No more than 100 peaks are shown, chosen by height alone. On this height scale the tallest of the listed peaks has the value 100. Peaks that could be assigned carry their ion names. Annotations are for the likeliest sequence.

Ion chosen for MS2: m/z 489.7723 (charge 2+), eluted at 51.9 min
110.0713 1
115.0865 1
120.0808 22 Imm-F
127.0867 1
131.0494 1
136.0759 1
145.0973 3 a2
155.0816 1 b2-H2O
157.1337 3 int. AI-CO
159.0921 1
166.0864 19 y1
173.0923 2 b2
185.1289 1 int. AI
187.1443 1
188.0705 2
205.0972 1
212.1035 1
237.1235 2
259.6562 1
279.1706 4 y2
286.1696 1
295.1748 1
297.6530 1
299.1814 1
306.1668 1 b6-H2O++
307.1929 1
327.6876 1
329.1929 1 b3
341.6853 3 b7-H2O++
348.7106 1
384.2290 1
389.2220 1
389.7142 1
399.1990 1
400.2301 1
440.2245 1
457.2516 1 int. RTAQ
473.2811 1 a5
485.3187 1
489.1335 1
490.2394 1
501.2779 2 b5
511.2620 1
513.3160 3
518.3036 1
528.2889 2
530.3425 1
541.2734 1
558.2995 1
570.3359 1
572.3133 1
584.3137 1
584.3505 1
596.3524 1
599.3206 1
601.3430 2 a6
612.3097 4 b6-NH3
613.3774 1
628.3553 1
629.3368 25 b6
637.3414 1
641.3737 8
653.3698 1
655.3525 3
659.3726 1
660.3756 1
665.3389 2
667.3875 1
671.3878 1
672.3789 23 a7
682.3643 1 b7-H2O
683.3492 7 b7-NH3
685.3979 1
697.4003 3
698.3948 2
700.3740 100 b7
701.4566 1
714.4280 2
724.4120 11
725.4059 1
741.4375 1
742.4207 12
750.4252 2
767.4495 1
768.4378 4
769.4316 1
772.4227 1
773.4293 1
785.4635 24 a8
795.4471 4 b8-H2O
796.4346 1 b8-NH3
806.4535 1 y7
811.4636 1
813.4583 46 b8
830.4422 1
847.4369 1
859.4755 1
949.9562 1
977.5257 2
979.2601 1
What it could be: {"ATRTAQAIF": 0.99}
Molecular formula: C43H71N13O13; Precursor error: +0.6 ppm; Share of listed intensity explained: 75%; Bonds covered: 6 of 8; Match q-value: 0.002; Protein match: Integrin alpha-V (ITGAV, P06756); Protein positions: 239-247; Taxon: Homo sapiens; Precursor neutral mass: 977.530 Da
Apparently also in the isolation window: AARTIQTAF [z=2] - 237.12 y2; 299.18 b3; 400.23 b4; 513.32 b5; 641.37 b6; 742.42 b7

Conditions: Origin (species): Homo sapiens. Recorded for this sample: material: primary tumor tissue (colon); clinical group: colorectal adenocarcinoma; extract: HLA class I peptides (W6/32 immunoprecipitation). There was no protease digestion in this experiment. The instrument was Orbitrap Ascend.